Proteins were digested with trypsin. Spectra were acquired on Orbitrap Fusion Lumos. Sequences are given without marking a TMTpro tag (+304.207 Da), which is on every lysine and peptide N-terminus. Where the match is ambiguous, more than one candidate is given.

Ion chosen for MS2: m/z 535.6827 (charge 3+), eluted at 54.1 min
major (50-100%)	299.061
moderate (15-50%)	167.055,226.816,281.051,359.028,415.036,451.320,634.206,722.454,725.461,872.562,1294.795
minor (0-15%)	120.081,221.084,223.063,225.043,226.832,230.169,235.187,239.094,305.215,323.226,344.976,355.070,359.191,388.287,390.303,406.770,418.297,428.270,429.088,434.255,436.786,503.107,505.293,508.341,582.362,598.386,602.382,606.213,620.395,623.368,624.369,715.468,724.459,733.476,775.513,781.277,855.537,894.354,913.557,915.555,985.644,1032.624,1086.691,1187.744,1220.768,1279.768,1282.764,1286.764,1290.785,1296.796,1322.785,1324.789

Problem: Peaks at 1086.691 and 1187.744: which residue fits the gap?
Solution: Measured gap 101.053 versus residue mass 101.048: a match to threonine (T).

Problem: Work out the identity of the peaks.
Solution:
intact tag: 305.215
a1: 390.303
b1: 418.297
y5-NH3++: 428.270
y5++: 436.786
b3-H2O: 602.382
b3: 620.395
b4-H2O: 715.468
b4: 733.476
y4: 775.513
y5-NH3: 855.537
y5: 872.562
y6: 985.644
y7: 1086.691
y8: 1187.744

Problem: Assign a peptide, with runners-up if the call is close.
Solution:
1. ITTLPPAKR: confident, 99%

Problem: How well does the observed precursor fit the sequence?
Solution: Expected m/z 535.6830; deviation -0.5 ppm.

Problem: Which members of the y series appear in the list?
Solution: y4, y5, y6, y7 and y8.